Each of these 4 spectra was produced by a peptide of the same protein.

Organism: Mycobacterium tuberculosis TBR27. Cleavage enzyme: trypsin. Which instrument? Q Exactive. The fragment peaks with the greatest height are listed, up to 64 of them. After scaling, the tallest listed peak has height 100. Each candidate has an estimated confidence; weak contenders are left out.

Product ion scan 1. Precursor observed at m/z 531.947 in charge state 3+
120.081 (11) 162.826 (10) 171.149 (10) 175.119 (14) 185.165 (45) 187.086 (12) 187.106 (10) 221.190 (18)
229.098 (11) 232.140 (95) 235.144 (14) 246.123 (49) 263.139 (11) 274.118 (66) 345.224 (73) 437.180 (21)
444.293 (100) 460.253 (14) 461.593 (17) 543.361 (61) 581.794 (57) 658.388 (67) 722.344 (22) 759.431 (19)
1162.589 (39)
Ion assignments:
175.119	y1
232.140	y2
345.224	y3
444.293	y4
543.361	y5
658.388	y6
759.431	y7
274.118	b2
437.180	b3
246.123	a2
235.144	int YV-CO
263.139	int YV
Sequence: SWYVIDATDVVLGR
Confidence in the match: secure, 99%

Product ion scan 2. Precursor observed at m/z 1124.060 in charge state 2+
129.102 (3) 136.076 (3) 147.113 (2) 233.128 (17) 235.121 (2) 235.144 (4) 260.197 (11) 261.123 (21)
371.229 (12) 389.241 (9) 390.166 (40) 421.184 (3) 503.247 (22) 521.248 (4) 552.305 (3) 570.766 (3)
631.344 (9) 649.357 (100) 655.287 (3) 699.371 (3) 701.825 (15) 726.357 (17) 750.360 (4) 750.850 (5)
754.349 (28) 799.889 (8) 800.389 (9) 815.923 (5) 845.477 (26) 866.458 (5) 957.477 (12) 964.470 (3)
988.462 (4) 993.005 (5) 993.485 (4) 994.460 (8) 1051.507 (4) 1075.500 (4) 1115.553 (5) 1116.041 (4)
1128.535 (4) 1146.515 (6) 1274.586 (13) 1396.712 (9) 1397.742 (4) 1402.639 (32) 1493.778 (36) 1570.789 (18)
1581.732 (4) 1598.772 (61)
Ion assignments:
147.113	y1
260.197	y2
389.241	y3
552.305	y4
649.357	y5
845.477	y7
1396.712	y12
1493.778	y13
815.923	y14++
957.477	y17++
993.005	y18++
754.349	b7
988.462	b9
1075.500	b10
1146.515	b11
1274.586	b12
1402.639	b13
701.825	b13++
750.360	b14++
1598.772	b15
799.889	b15++
994.460	b18++
129.102	y1-H2O
371.229	y3-H2O
631.344	y5-H2O
1128.535	b11-H2O
1581.732	b15-NH3
235.144	a2
726.357	a7
1570.789	a15
1115.553	precursor-NH3++
233.128	int PY-CO
235.121	int HP
261.123	int PY
390.166	int PYE
421.184	int GPEH
503.247	int PYEL
521.248	int PHSAQ
699.371	int PVPYEL
136.076	imm(Y)
750.850	b14++ 13C
800.389	b15++ 13C
1116.041	precursor-NH3++ 13C
Sequence: VYAGPEHPHSAQQPVPYELK
Confidence in the match: secure, 99%

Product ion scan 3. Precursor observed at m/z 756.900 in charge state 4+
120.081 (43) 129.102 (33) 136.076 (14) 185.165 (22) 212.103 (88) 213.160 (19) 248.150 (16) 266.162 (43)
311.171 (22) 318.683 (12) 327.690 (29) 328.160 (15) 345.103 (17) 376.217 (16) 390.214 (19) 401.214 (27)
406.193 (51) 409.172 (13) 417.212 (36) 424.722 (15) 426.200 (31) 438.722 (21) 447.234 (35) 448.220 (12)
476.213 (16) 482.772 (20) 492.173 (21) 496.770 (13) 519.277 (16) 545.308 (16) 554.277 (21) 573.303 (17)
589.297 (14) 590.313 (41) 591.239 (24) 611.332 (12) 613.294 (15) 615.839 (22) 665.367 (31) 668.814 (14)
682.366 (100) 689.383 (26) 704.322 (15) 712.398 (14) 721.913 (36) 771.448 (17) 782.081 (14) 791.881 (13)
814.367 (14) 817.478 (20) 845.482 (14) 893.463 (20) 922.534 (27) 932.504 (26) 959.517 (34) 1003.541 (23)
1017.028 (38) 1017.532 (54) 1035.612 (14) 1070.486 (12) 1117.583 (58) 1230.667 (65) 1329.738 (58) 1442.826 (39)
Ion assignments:
406.193	y4
519.277	y5
590.313	y6
689.383	y7
817.478	y8
932.504	y9
1003.541	y10
1117.583	y11
1230.667	y12
615.839	y12++
1329.738	y13
665.367	y13++
1442.826	y14
721.913	y14++
771.448	y15++
959.517	y19++
1017.028	y20++
266.162	b2
611.332	b5
682.366	b6
390.214	b7++
893.463	b8
447.234	b8++
496.770	b9++
554.277	b10++
668.814	b13++
791.881	b15++
129.102	y1-H2O
248.150	b2-H2O
438.722	b8-NH3++
185.165	int VI-CO
212.103	int PN
213.160	int VI
311.171	int PNV
345.103	int DGGD
417.212	int PTFA
426.200	int PNVD
120.081	imm(F)
1017.532	y20++ 13C
Sequence: HKPTFAPNVDGGDFVIVINADKVAISGDK
Confidence in the match: secure, 99%

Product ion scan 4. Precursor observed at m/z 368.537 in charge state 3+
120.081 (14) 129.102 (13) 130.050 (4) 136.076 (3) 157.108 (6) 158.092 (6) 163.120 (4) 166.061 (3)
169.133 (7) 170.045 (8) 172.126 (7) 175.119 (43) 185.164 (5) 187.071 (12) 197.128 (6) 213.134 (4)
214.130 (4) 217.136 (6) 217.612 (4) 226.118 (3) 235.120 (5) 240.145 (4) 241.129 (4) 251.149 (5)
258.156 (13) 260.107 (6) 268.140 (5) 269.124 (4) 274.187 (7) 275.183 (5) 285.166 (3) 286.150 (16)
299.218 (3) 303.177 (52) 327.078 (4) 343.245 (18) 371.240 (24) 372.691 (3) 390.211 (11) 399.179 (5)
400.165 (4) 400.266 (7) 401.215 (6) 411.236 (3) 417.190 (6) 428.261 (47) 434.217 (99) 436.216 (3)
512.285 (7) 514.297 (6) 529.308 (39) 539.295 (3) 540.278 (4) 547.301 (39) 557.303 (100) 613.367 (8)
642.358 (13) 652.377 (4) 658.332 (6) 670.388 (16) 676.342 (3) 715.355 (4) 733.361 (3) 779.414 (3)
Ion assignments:
175.119	y1
303.177	y2
434.217	y3
217.612	y3++
547.301	y4
676.342	y5
733.361	y6
258.156	b2
371.240	b3
428.261	b4
557.303	b5
670.388	b6
401.215	b7++
157.108	y1-H2O
158.092	y1-NH3
285.166	y2-H2O
286.150	y2-NH3
417.190	y3-NH3
658.332	y5-H2O
715.355	y6-H2O
240.145	b2-H2O
241.129	b2-NH3
411.236	b4-NH3
539.295	b5-H2O
540.278	b5-NH3
652.377	b6-H2O
343.245	a3
400.266	a4
529.308	a5
187.071	int GE
260.107	int MQ
Sequence: RTIGELMQR
Confidence in the match: secure, 99%

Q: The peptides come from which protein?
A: Large ribosomal subunit protein uL13 (rplM, P9WHE1).

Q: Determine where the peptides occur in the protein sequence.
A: SWYVIDATDVVLGR (14-27), HKPTFAPNVDGGDFVIVINADKVAISGDK (40-68), RTIGELMQR (87-95), VYAGPEHPHSAQQPVPYELK (124-143).

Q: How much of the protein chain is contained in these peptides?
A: Coverage = 72/147 residues = 49%.